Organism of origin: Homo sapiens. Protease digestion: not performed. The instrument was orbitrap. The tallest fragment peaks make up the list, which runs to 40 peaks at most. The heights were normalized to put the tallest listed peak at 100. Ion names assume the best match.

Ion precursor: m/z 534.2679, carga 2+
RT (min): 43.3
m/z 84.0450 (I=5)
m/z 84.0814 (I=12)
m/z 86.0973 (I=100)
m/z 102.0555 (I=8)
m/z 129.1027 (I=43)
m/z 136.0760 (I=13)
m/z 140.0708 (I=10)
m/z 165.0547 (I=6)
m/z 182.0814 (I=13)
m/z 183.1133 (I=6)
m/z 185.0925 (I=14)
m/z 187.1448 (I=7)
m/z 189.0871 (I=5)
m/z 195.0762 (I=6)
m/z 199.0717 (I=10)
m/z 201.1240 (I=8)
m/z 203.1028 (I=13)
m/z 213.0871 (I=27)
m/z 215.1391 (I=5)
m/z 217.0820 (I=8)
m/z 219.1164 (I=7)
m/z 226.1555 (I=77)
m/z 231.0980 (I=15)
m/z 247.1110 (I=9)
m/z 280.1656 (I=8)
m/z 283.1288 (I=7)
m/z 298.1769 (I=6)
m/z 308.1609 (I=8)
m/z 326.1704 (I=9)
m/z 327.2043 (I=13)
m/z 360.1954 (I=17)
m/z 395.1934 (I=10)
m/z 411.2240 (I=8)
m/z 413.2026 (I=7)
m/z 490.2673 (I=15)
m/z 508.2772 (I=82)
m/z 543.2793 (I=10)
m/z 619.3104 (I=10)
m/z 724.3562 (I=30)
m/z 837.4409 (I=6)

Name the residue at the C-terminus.
Tyrosine, Y.

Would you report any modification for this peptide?
Negative.

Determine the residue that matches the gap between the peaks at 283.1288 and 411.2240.
The spacing of 128.0952 matches lysine (K), whose residue mass is 128.0950.

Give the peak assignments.
182.0814 [y1], 283.1288 [y2], 411.2240 [y3], 508.2772 [y4], 724.3562 [y6], 837.4409 [y7], 231.0980 [b2], 490.2673 [y4-H2O], 619.3104 [y5-H2O], 213.0871 [b2-H2O], 326.1704 [b3-H2O], 413.2026 [b4-H2O], 102.0555 [a1], 203.1028 [a2], 183.1133 [int IS-H2O], 187.1448 [int TI-CO], 189.0871 [int SE-CO], 199.0717 [int SE-H2O], 201.1240 [int IS], 215.1391 [int TI], 217.0820 [int SE], 226.1555 [int PK], 327.2043 [int PKT], 84.0450 [imm(E-H2O)], 84.0814 [imm(K-NH3)], 86.0973 [imm(L/I)], 136.0760 [imm(Y)]

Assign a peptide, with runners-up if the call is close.
ETISEPKTY
Conf.: 99%
Other possibilities: none